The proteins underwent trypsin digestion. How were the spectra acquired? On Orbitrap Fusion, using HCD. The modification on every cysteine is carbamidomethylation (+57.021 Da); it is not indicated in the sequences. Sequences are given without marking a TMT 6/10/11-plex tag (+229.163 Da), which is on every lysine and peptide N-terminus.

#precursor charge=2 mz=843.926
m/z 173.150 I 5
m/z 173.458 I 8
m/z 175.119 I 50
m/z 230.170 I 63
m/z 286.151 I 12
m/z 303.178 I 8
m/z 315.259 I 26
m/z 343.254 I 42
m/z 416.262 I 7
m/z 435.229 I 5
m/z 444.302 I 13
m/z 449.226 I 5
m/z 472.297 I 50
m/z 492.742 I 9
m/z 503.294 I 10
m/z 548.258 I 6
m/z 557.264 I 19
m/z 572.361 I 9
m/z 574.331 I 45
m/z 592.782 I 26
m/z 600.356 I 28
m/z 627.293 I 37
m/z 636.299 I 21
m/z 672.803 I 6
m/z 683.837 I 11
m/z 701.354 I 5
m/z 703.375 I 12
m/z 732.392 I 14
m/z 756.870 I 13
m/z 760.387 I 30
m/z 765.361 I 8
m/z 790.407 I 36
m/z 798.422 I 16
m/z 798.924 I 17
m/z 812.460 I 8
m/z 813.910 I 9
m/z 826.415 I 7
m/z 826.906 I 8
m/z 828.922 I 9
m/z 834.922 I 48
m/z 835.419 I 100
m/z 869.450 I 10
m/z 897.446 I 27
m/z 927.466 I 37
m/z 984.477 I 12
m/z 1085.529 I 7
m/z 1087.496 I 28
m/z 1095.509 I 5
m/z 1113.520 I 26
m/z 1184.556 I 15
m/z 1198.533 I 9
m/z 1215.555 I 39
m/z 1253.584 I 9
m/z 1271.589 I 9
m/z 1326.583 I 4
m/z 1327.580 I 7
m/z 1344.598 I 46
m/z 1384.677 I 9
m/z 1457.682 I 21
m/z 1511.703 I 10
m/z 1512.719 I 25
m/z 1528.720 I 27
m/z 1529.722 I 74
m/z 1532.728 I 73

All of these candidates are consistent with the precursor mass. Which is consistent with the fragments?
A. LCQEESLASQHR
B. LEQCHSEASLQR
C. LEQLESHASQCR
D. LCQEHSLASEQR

B (LEQCHSEASLQR).

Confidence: 99%
Fragment matches: 175.119 (y1); 230.170 (tag ion); 286.151 (y2-NH3); 303.178 (y2); 315.259 (a1); 343.254 (b1); 416.262 (y3); 444.302 (a2); 472.297 (b2); 492.742 (b6++); 503.294 (y4); 548.258 (b7-H2O++); 557.264 (b7++); 572.361 (a3); 574.331 (y5); 592.782 (b8++); 600.356 (b3); 627.293 (b9-H2O++); 636.299 (b9++); 672.803 (y11++); 683.837 (b10-H2O++); 703.375 (y6); 732.392 (a4); 756.870 (b11++); 760.387 (b4); 790.407 (y7); 834.922 (p-H2O++); 835.419 (p-NH3++); 869.450 (a5); 897.446 (b5); 927.466 (y8); 984.477 (b6); 1085.529 (a7); 1087.496 (y9); 1095.509 (b7-H2O); 1113.520 (b7); 1184.556 (b8); 1198.533 (y10-NH3); 1215.555 (y10); 1253.584 (b9-H2O); 1271.589 (b9); 1326.583 (y11-H2O); 1327.580 (y11-NH3); 1344.598 (y11); 1384.677 (b10); 1512.719 (b11)